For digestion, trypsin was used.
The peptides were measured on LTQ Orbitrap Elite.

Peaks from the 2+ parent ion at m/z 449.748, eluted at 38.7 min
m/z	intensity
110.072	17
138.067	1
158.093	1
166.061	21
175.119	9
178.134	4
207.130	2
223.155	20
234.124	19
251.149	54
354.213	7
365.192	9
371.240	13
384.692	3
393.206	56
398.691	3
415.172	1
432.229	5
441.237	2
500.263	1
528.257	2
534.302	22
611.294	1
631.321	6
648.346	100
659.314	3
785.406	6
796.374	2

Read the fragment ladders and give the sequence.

The precursor m/z of 449.748 at charge 2+ translates to a neutral mass of 897.481 Da.

Beginning at water plus a proton (19.018), read the y ions from the C-terminus:
y1 175.119: +156.101 = R
y3 371.240: +196.121 = a mass that would fit P + V
y4 534.302: +163.062 = Y
y5 648.346: +114.044 = N
y6 785.406: +137.060 = H
From the final y ion to the full peptide (MH+): 113.08 = L/I

Beginning at a proton (1.007), read the b ions from the N-terminus:
b2 251.149: +250.142 = a mass that would fit H + L/I
b3 365.192: +114.043 = N
b4 528.257: +163.065 = Y
The last b ion falls 352.22 short of MH+ minus water, which corresponds to a gap, left open

The steps fix LHNY[196.121 Da]R, where a mass stands for residues that they leave open. L stands for leucine or isoleucine, which have the same mass.

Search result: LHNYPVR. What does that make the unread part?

196.121 Da is PV, whose residues add up to 196.121.
Total: 897.482 Da calculated, 897.481 Da from the precursor.

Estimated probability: 99%
Fragment assignments:
immonium H	110.072
y(1)-NH3	158.093
y(1)	175.119
a(2)	223.155
b(2)	251.149
y(3)-NH3	354.213
b(3)	365.192
y(3)	371.240
y(6)-NH3++	384.692
y(6)++	393.206
int. HNY	415.172
precursor-NH3++	441.237
a(4)	500.263
b(4)	528.257
y(4)	534.302
y(5)-NH3	631.321
y(5)	648.346
y(6)	785.406